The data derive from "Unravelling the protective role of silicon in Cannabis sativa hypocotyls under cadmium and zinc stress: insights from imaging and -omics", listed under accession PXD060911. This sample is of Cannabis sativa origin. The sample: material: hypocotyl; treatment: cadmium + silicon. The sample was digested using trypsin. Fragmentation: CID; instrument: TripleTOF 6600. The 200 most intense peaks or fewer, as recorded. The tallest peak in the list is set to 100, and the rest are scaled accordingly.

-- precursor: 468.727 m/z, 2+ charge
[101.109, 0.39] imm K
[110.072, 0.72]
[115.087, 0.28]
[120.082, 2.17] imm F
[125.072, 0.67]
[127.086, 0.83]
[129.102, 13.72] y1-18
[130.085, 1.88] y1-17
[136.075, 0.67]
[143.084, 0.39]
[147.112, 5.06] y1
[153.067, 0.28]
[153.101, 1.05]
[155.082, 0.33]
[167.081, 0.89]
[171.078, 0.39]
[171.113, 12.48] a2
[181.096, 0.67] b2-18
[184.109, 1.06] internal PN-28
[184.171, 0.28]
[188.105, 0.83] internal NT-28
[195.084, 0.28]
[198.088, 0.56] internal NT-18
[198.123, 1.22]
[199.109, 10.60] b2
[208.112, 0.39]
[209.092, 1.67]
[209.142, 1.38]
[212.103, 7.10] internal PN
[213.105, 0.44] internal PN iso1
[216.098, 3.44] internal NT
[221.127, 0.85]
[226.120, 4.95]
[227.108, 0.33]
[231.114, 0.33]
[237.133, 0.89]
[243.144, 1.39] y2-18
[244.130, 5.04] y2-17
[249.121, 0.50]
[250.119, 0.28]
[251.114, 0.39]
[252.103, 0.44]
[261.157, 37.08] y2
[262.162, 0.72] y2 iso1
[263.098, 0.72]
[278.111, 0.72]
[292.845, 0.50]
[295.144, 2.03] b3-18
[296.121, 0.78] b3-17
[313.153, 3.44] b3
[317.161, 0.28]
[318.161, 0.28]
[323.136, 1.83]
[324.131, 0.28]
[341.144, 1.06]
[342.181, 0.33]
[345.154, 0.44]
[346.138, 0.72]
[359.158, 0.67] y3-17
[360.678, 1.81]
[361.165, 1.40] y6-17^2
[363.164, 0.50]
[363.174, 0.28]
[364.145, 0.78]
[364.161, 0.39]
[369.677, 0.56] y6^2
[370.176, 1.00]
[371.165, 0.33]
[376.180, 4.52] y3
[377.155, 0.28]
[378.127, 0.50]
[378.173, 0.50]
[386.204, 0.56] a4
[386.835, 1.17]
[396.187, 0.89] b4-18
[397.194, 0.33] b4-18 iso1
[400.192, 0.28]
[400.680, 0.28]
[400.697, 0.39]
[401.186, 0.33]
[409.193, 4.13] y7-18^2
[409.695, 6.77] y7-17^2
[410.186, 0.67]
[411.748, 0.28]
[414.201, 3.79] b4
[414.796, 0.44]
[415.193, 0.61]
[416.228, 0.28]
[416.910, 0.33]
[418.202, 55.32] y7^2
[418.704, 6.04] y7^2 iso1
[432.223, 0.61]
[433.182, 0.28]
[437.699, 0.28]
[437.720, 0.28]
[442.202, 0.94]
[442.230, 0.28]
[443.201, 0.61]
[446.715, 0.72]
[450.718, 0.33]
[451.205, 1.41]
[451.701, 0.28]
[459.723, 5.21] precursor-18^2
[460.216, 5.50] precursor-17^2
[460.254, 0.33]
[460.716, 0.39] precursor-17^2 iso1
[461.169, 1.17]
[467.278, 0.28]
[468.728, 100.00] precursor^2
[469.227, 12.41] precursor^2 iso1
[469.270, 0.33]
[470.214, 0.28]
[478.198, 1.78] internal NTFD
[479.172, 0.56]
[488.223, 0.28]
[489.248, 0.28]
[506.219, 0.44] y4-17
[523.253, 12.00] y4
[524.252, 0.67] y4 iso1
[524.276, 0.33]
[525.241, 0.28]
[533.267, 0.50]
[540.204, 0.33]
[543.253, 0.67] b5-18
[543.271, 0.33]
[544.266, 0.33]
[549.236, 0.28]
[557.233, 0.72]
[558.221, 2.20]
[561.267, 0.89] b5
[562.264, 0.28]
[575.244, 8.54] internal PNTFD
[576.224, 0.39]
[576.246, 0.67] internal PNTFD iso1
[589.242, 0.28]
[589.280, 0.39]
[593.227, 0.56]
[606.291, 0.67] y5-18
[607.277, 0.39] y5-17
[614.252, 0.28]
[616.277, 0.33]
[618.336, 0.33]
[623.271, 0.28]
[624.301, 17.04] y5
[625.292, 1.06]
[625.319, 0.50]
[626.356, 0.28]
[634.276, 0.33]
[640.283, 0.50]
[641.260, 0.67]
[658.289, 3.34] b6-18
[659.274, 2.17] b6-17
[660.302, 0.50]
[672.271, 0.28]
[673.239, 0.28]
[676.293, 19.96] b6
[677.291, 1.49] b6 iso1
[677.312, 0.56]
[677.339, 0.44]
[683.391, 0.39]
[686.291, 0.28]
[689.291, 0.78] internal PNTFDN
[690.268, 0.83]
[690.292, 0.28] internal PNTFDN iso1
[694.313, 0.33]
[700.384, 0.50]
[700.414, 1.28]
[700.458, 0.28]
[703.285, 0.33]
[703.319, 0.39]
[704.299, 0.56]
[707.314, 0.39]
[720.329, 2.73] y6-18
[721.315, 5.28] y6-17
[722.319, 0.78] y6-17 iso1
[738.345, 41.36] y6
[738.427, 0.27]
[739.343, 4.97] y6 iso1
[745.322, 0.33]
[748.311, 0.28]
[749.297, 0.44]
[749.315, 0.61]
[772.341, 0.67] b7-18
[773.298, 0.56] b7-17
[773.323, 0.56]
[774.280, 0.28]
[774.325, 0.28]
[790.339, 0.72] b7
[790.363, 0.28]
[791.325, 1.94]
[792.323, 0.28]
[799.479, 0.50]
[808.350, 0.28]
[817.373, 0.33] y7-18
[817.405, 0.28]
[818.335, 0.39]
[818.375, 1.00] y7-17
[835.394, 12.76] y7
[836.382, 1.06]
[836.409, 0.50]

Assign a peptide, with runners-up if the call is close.
TPNTFDNK
Conf.: firm

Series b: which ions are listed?
b2, b3, b4, b5, b6 and b7.